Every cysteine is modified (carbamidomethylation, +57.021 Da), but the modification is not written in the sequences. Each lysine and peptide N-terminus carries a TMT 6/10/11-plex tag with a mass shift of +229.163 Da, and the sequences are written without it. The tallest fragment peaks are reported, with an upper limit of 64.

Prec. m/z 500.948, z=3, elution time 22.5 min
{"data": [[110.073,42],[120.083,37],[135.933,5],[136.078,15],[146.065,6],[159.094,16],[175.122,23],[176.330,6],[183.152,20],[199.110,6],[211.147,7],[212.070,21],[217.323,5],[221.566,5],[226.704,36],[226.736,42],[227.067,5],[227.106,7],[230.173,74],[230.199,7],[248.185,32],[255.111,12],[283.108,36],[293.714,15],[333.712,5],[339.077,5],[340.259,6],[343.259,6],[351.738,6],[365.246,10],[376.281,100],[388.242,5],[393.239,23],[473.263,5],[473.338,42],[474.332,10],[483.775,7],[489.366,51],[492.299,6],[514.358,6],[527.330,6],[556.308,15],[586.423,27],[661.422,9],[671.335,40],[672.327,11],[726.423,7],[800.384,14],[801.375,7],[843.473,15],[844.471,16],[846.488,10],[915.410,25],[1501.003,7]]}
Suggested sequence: YYDEDPLK (very high)
PTMs: only the fixed ones
Explained intensity: 44%
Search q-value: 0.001
Precursor neutral mass: 1499.822 Da
Order not fixed by the main ion series: none
Peak assignments:
y1: 376.281
tag ion: 230.173
y2: 489.366
b3: 671.335
y3: 586.423
b5: 915.410
b1: 393.239
y3 2+: 293.714
b2: 556.308
Imm-Y: 136.078
b4: 800.384
b3 M+1: 672.327
a1: 365.246
b4 M+1: 801.375
y6 2+: 473.263

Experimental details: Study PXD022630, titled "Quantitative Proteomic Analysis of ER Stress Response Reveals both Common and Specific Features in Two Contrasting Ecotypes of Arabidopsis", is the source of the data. The biological material was derived from Arabidopsis thaliana. The study compares the proteome response to endoplasmic reticulum stress, induced by tunicamycin, in seedlings of two Arabidopsis ecotypes (Col and Ler) differing in stress sensitivity, with a bzip28 bzip60 double mutant in the Col background as a further control. Untreated and treated seedlings were analysed in three biological replicates using TMT isobaric labelling, so each run holds a mix of conditions. Experimental condition: material: whole seedlings. Proteins were proteolysed with trypsin. Recorded with HCD fragmentation (instrument: Q Exactive).